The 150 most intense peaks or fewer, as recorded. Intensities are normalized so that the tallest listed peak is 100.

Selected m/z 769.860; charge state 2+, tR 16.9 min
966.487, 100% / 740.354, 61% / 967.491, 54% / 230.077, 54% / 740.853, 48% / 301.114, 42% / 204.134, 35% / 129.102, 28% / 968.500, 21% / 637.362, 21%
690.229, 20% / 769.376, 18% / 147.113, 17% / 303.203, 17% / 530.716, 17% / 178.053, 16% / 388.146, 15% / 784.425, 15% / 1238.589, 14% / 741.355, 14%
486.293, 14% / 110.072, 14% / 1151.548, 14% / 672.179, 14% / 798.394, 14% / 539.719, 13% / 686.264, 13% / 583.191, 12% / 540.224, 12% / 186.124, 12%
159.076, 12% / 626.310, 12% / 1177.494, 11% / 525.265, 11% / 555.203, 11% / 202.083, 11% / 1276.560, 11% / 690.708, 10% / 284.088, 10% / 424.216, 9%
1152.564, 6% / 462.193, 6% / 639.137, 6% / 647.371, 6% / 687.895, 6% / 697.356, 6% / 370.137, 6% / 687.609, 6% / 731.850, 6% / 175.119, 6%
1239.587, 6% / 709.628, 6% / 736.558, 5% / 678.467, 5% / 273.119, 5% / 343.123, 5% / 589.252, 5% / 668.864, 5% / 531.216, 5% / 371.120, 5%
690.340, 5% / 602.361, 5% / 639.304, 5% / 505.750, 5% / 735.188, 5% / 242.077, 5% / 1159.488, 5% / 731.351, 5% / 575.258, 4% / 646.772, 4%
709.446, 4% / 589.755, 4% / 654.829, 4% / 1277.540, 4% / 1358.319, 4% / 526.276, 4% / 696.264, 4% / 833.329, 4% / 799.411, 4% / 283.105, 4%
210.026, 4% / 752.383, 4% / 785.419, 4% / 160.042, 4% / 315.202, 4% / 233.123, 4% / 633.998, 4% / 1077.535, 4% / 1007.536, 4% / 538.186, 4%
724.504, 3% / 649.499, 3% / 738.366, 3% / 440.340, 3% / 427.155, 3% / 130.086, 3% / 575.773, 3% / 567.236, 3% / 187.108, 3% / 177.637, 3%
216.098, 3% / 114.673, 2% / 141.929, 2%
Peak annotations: 129.10 y1-18; 130.09 y1-17; 147.11 y1; 202.08 a2; 216.10 int(ASG); 230.08 b2; 273.12 a3; 283.11 b3-18; 284.09 b3-17; 301.11 b3; 370.14 b4-18; 371.12 b4-17; 388.15 b4; 424.22 y4; 427.16 b5-18; 525.27 y5; 626.31 y6; 697.36 y7; 798.39 y8; 966.49 y10; 967.49 y10 iso1; 968.50 y10 iso2; 1077.54 y11-17; 1151.55 y12; 1238.59 y13; 1239.59 y13 iso1
Peptide matches:
1. NDASGQPATATTGGYK, probability 0.95
Modified residues: none | Molecular formula: C63H99N19O26 | Calculated monoisotopic mass: 1537.7009 Da

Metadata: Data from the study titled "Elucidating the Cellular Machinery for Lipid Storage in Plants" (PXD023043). The sample was prepared from Nicotiana benthamiana. The study searches for proteins that interact with lipid droplet biogenesis factors in plants. GFP-tagged Arabidopsis LDIP and SEIPIN1 (with or without co-expressed LEC2) or free GFP were transiently expressed in Nicotiana benthamiana leaves and captured on GFP-Trap beads, and co-purified proteins were identified by mass spectrometry. Recorded for this sample: material: leaf GFP affinity capture eluate; extract: GFP-Trap pull-down, in-gel trypsin digest. Digestion enzyme: trypsin. Run on Q Exactive.